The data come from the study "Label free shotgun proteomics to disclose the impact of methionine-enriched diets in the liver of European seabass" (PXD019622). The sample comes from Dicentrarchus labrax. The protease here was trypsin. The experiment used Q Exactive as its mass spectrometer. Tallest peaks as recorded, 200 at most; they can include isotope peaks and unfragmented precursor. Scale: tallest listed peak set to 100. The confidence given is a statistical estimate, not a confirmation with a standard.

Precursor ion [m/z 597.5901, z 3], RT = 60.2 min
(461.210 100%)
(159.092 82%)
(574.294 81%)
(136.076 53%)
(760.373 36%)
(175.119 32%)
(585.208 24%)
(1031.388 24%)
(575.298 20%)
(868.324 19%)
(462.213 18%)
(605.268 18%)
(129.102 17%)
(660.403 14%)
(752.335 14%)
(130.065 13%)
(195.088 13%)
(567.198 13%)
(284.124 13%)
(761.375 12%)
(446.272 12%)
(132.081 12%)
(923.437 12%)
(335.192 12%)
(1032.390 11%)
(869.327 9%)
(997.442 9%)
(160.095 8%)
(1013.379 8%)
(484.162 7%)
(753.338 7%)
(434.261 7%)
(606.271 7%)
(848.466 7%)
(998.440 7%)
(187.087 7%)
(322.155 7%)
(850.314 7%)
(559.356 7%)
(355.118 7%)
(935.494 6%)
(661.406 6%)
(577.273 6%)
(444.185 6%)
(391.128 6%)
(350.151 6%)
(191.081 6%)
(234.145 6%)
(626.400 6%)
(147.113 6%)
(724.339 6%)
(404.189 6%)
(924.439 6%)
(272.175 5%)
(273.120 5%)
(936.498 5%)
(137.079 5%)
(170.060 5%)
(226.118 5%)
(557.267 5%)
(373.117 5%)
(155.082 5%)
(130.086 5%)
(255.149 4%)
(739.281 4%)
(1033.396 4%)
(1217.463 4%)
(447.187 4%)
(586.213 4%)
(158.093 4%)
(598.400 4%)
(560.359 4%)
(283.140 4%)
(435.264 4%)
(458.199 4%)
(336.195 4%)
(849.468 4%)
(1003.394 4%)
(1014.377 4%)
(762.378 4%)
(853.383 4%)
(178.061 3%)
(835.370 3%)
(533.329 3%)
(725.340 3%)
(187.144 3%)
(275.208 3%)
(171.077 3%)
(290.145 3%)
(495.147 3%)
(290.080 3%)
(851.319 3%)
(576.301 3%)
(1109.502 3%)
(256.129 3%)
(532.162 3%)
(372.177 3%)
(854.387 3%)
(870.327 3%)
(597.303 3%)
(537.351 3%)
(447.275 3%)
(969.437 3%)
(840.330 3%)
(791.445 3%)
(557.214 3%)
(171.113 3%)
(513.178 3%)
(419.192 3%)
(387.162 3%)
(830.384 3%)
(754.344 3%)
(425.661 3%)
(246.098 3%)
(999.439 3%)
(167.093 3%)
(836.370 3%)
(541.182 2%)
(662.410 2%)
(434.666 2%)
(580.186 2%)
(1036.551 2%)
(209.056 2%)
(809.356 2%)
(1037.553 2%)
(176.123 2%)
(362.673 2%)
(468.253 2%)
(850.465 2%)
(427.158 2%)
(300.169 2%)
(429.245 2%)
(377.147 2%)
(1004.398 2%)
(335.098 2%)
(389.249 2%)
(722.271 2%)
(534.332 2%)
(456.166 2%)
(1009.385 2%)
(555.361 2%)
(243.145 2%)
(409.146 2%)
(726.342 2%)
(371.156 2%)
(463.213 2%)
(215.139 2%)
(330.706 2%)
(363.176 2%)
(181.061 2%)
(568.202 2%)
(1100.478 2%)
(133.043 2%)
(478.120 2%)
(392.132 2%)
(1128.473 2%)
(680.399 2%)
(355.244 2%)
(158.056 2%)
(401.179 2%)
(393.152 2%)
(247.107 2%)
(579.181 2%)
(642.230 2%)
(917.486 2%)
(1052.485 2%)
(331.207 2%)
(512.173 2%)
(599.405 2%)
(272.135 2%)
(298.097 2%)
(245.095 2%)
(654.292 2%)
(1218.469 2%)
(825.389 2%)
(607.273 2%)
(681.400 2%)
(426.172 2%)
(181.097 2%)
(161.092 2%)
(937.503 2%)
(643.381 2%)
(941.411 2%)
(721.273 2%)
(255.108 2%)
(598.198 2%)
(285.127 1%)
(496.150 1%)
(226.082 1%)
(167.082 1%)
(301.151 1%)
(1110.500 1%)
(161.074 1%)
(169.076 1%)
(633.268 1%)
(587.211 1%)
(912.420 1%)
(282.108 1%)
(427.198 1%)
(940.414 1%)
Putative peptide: GHC[Carbamidomethyl]ETPGEYWLGNDR, near certain, 99%
Modifications: carbamidomethylation on C3 | Elemental formula: C76H107N23O26S | Error: +0.4 ppm | Matched intensity: 64% | Protein match: Fibrinogen beta chain (fgb, A0A8C4DSN1) | Position in protein: 316-330 | Protein's organism: Dicentrarchus labrax | Measured neutral mass: 1789.748 Da | Stretches of unproven order: G1-H2
Fragment ions:
mz,ion
175.119,y1
290.145,y2
404.189,y3
461.210,y4
574.294,y5
760.373,y6
923.437,y7
1052.485,y8
1109.502,y9
195.088,b2
355.118,b3
178.061,b3++
484.162,b4
585.208,b5
739.281,b7
868.324,b8
434.666,b8++
1031.388,b9
1217.463,b10
158.093,y1-NH3
272.135,y2-H2O
273.120,y2-NH3
387.162,y3-NH3
444.185,y4-NH3
557.267,y5-NH3
372.177,y6-NH3++
567.198,b5-H2O
721.273,b7-H2O
850.314,b8-H2O
425.661,b8-H2O++
1013.379,b9-H2O
167.093,a2
456.166,a4
557.214,a5
840.330,a8
1003.394,a9
155.082,int. PG
171.113,int. LG
256.129,int. TPG
272.175,int. WL-CO
284.124,int. PGE
290.080,int. C[Carbamidomethyl]E
298.097,int. HC[Carbamidomethyl]
300.169,int. WL
322.155,int. YW-CO
350.151,int. YW
373.117,int. C[Carbamidomethyl]ET-H2O
391.128,int. C[Carbamidomethyl]ET
447.187,int. PGEY
633.268,int. PGEYW
133.043,Imm-C(cam)
136.076,Imm-Y
159.092,Imm-W
137.079,Imm-Y isotope
160.095,Imm-W isotope
176.123,y1 isotope
285.127,int. PGE isotope
392.132,int. C[Carbamidomethyl]ET isotope
462.213,y4 isotope
463.213,y4 2nd isotope
568.202,b5-H2O isotope
575.298,y5 isotope
576.301,y5 2nd isotope
586.213,b5 isotope
587.211,b5 2nd isotope
761.375,y6 isotope
762.378,y6 2nd isotope
851.319,b8-H2O isotope
869.327,b8 isotope
870.327,b8 2nd isotope
924.439,y7 isotope
1004.398,a9 isotope
1014.377,b9-H2O isotope
1032.390,b9 isotope
1033.396,b9 2nd isotope
1110.500,y9 isotope
1218.469,b10 isotope
Probable second peptide in the scan: DREGFFTSGMTLGNKK/3 at m/z 596.63, with y1 147.113, y2 275.208, y3 389.249, b3 401.179, y4 446.272, b4 458.199, y5 559.356, b5 605.268, y6 660.403, b6 752.335, y7 791.445, y8 848.466, b7 853.383, y9 935.494, b8 940.414, b9 997.442, y10 1036.551, b10 1128.473